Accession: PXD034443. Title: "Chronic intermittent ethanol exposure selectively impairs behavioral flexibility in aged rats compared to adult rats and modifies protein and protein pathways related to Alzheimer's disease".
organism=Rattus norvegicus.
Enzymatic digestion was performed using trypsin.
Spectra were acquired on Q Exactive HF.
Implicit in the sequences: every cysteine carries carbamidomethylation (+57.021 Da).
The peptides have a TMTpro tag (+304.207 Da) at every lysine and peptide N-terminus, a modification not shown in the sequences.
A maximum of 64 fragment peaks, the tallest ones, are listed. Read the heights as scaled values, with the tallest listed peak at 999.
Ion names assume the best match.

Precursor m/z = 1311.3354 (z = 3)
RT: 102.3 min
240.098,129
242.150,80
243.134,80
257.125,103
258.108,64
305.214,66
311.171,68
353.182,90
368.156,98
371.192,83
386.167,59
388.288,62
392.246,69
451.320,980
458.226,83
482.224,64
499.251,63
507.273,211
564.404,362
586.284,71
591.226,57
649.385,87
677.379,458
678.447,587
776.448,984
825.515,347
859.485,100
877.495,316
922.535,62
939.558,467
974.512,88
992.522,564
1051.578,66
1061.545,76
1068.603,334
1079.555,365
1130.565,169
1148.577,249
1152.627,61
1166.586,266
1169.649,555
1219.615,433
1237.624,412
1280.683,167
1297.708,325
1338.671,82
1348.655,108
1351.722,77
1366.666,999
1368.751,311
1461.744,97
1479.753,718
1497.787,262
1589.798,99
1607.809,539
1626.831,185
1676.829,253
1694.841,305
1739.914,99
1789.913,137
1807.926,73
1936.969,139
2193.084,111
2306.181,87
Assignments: y1 at 451.320, y2 at 564.404, y3 at 678.447, y4 at 825.515, y5 at 939.558, y6 at 1068.603, y7 at 1169.649, y8 at 1297.708, y9 at 1368.751, y10 at 1497.787, y11 at 1626.831, y12 at 1739.914, b1 at 392.246, b2 at 507.273, b4 at 677.379, b5 at 776.448, b6 at 877.495, b7 at 992.522, b8 at 1079.555, b9 at 1166.586, b10 at 1237.624, b11 at 1366.666, b12 at 1479.753, b13 at 1607.809, b14 at 1694.841, b15 at 1807.926, b16 at 1936.969, b18 at 2193.084, b19 at 2306.181, y5-17 at 922.535, y6-17 at 1051.578, y7-17 at 1152.627, y8-17 at 1280.683, y9-17 at 1351.722, b6-18 at 859.485, b7-18 at 974.512, b8-18 at 1061.545, b9-18 at 1148.577, b10-18 at 1219.615, b11-18 at 1348.655, b12-18 at 1461.744, b13-18 at 1589.798, b14-18 at 1676.829, b15-18 at 1789.913, a4 at 649.385, a11 at 1338.671, internal-EQ-18 at 240.098, internal-LQ at 242.150, internal-EL at 243.134, internal-QQ at 257.125, internal-EQ at 258.108, internal-ELQ-18 at 353.182, internal-EQQ-18 at 368.156, internal-ELQ at 371.192, internal-EQQ at 386.167, internal-ELQS at 458.226, internal-LEQQ at 499.251, intact tag at 305.214
Best candidate: SDGLVTDSSAELQSLEQQLEEAQTENFNIK
Certainty: 0.99
Alternatives: none
Formula: C155[13C]14H273N39[15N]4O63; Matched intensity: 97%; Bond coverage: 27 of 29; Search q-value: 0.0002; Source protein: Early endosome antigen 1 (Eea1, A0A8I6AIN6); Protein positions: 273-302; Organism: Rattus norvegicus; Residues whose order the peaks leave open: G3-L4